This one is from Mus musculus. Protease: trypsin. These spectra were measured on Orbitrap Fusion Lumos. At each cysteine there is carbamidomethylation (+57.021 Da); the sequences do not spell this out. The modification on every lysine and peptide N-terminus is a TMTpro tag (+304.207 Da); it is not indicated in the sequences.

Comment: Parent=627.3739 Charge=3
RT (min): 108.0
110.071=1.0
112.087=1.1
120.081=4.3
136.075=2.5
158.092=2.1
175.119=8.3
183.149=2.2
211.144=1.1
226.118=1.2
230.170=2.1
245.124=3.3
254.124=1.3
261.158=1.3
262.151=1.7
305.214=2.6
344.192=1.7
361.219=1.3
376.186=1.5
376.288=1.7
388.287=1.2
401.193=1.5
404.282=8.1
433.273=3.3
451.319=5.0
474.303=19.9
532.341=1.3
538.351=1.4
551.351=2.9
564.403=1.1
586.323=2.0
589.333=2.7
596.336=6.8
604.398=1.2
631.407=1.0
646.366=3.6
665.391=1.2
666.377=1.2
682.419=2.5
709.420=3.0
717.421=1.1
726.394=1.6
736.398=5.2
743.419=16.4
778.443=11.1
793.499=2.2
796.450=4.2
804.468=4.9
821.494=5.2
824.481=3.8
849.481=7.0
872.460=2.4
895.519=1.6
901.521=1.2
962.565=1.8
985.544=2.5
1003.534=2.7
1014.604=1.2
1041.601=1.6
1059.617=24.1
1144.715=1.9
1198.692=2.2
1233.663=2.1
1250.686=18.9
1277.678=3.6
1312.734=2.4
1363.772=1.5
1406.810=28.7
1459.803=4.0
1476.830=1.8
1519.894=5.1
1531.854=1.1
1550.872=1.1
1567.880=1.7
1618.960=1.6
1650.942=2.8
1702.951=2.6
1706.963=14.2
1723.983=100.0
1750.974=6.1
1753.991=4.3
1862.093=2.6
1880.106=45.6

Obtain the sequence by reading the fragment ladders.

The 3+ precursor ion, m/z 627.3739, has neutral mass 1879.100 Da.

y-ion ladder, read starting at the C-terminus, from H2O plus a proton (19.018):
y1 175.119: +156.101 = R
y2 262.151: +87.032 = S
y3 361.219: +99.068 = V
y4 474.303: +113.084 = L/I
y5 589.333: +115.030 = D
y6 736.398: +147.065 = F
y7 849.481: +113.083 = L/I
y8 962.565: +113.084 = L/I
y9 1059.617: +97.052 = P
y ion 1476.830: +417.213 = residues left unassigned
What is left from the last y ion to MH+: 403.28 = V with the terminal +304.21

From the N-terminus, the b series, with one proton (1.007) as its origin:
b1 404.282: +403.275 = V with the terminal +304.21
b2 551.351: +147.069 = F
b3 665.391: +114.040 = N
b4 821.494: +156.103 = R
b ion 1144.715: +323.221 = residues left unassigned
b ion 1406.810: +262.095 = a gap, perhaps D + F, or M + M
b ion 1519.894: +113.084 = L/I
b ion 1618.960: +99.066 = V
Beyond the last b ion, up to the whole peptide (MH+, less water): 243.14 = a gap, perhaps R + S

The sequence assigned to this spectrum is VFNRPILFDIVSR, and its computed mass is 1879.100 Da. The mass differences alone cannot distinguish L from I.

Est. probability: 99%
Labelled peaks: 1880.106 (p), 1406.810 (b9), 1059.617 (y9), 474.303 (y4), 175.119 (y1), 404.282 (b1), 849.481 (y7), 736.398 (y6), 821.494 (b4), 1519.894 (b10), 804.468 (b4-NH3), 120.081 (immonium F), 1459.803 (y12-NH3), 245.124 (y2-NH3), 551.351 (b2), 589.333 (y5), 305.214 (whole tag), 1312.734 (y11-NH3), 793.499 (a4), 1198.692 (y10-NH3), 158.092 (y1-NH3), 586.323 (internal PILFD), 1144.715 (b7), 1476.830 (y12), 962.565 (y8), 376.288 (a1), 262.151 (y2), 344.192 (y3-NH3), 1618.960 (b11), 1041.601 (y9-H2O), 376.186 (internal LFD), 361.219 (y3), 665.391 (b3), 901.521 (b5-NH3), 1014.604 (b6-NH3), 112.087 (immonium R-NH3)
Looks chimeric with: GAYLSVLEPPQFVR [z=3] - 433.273 (b2), 596.336 (b3), 646.366 (y5), 709.420 (b4), 743.419 (y6), 796.450 (b5), 872.460 (y7), 895.519 (b6), 985.544 (y8)